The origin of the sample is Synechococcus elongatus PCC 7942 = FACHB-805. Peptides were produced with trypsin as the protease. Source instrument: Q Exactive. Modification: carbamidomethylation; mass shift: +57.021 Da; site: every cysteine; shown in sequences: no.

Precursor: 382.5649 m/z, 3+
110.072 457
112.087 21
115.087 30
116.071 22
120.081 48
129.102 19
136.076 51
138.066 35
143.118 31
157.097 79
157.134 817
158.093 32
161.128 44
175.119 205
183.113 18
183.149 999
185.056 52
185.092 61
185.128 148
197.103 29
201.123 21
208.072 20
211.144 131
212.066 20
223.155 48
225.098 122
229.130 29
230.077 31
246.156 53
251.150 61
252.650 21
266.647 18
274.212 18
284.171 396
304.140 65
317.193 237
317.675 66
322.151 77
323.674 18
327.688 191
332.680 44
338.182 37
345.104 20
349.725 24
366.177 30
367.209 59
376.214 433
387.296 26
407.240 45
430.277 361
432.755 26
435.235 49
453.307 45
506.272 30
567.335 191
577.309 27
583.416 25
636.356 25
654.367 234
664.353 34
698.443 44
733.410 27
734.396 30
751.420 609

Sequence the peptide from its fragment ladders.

Converting the precursor at m/z 382.5649 (3+) to neutral mass gives 1144.673 Da.

From the C-terminus, the y series, with water plus one proton (19.018) as its origin:
y1 175.119: +156.101 = R
y2 246.156: +71.037 = A
y3 317.193: +71.037 = A
y4 430.277: +113.084 = L/I
y5 567.335: +137.058 = H
y6 654.367: +87.032 = S
y7 751.420: +97.053 = P
MH+ exceeds the last y ion by 394.26, corresponding to unidentified residues

Result: {394.26}PSHLAAR, incomplete where a mass is shown. I and L are not distinguished.

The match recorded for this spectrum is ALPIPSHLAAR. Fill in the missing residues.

394.26 = ALPI (calculated 394.258)
Its calculated mass is 1144.672 Da, and the precursor gives 1144.673.

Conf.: 99%
Fragment annotation: internal-LP-CO (183.15) | a2 (157.13) | y7 (751.42) | immonium H (110.07) | y7²⁺ (376.21) | y5²⁺ (284.17) | y4 (430.28) | y3 (317.19) | y6 (654.37) | y1 (175.12) | y5 (567.34) | y6²⁺ (327.69) | b2 (185.13) | internal-LP (211.14) | internal-SH (225.10) | internal-PS-CO (157.10) | internal-PSH (322.15) | internal-PSH-H2O (304.14) | internal-PS (185.09) | internal-HL (251.15) | y7-H2O²⁺ (367.21) | y2 (246.16) | internal-IPSH (435.24) | internal-HL-CO (223.16) | internal-SHL (338.18) | y1-NH3 (158.09) | internal-PSHLA (506.27) | y7-NH3 (734.40) | internal-SH-CO (197.10) | y2-NH3 (229.13) | y7-H2O (733.41) | internal-PSHLAA (577.31) | y8²⁺ (432.76) | y6-H2O (636.36) | immonium R-NH3 (112.09)